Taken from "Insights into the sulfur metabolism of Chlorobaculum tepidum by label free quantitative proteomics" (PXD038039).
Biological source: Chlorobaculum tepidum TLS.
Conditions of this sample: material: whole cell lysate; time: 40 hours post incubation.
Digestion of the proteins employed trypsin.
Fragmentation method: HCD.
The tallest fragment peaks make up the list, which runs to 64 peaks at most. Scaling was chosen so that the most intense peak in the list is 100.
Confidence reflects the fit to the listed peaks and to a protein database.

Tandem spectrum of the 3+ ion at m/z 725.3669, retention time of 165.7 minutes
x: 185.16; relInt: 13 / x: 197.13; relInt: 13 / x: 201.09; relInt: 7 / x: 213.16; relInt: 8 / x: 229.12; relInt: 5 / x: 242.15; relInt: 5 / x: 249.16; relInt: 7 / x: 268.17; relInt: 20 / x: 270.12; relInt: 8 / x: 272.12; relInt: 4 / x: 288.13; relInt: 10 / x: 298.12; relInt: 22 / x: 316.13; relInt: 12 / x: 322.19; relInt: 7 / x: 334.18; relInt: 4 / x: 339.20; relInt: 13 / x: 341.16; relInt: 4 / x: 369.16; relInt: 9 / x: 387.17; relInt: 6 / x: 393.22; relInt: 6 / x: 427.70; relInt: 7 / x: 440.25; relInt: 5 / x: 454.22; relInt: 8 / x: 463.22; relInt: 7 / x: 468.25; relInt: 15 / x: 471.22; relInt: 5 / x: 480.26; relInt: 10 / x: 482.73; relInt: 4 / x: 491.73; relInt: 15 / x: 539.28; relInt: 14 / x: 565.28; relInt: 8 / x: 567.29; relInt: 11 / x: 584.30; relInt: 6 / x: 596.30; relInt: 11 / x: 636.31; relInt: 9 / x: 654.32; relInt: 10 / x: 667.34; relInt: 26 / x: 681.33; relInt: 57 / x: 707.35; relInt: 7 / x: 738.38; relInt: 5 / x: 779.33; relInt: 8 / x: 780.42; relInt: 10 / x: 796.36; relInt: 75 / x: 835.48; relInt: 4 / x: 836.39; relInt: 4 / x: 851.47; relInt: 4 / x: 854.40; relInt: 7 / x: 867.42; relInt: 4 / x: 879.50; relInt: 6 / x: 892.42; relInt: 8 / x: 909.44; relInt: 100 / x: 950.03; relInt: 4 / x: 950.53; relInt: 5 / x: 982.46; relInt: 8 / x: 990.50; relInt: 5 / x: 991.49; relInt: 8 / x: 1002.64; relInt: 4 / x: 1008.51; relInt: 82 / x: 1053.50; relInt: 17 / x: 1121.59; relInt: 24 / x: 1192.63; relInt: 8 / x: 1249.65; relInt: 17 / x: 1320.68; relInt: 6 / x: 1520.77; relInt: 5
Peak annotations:
m/z 322.19: y(2)
m/z 393.22: y(3)
m/z 480.26: y(4)
m/z 567.29: y(5)
m/z 681.33: y(6)
m/z 796.36: y(7)
m/z 909.44: y(8)
m/z 1008.51: y(9)
m/z 1121.59: y(10)
m/z 1192.63: y(11)
m/z 1249.65: y(12)
m/z 1320.68: y(13)
m/z 1520.77: y(15)
m/z 316.13: b(2)
m/z 387.17: b(3)
m/z 654.32: b(6)
m/z 854.40: b(8)
m/z 982.46: b(10)
m/z 1053.50: b(11)
m/z 779.33: y(7)-NH3
m/z 892.42: y(8)-NH3
m/z 990.50: y(9)-H2O
m/z 991.49: y(9)-NH3
m/z 298.12: b(2)-H2O
m/z 369.16: b(3)-H2O
m/z 565.28: b(5)-H2O
m/z 636.31: b(6)-H2O
m/z 707.35: b(7)-H2O
m/z 836.39: b(8)-H2O
m/z 288.13: a(2)
m/z 185.16: internal IV-CO
m/z 197.13: internal PV
m/z 201.09: internal AE
m/z 213.16: internal IV
m/z 229.12: internal ID
m/z 242.15: internal VAA
m/z 268.17: internal APV
m/z 272.12: internal AAE
m/z 339.20: internal APVA
m/z 468.25: internal PVAAE
m/z 539.28: internal PVAAEA
Top hit: EWAPVAAEAGAIVIDNSSAFR
Probability: 99%
Modifications: none
Theoretical neutral mass: 2173.0804 Da
Error: -0.7 ppm
Intensity explained: 81%
Backbone bonds with an ion: 15 of 20
Protein match: Aspartate-semialdehyde dehydrogenase (asd, Q8KB62)
Location: 83-103
Species: Chlorobaculum tepidum
Residues the ladder does not order: E1-W2, P4-A6, A7-E8, F20-R21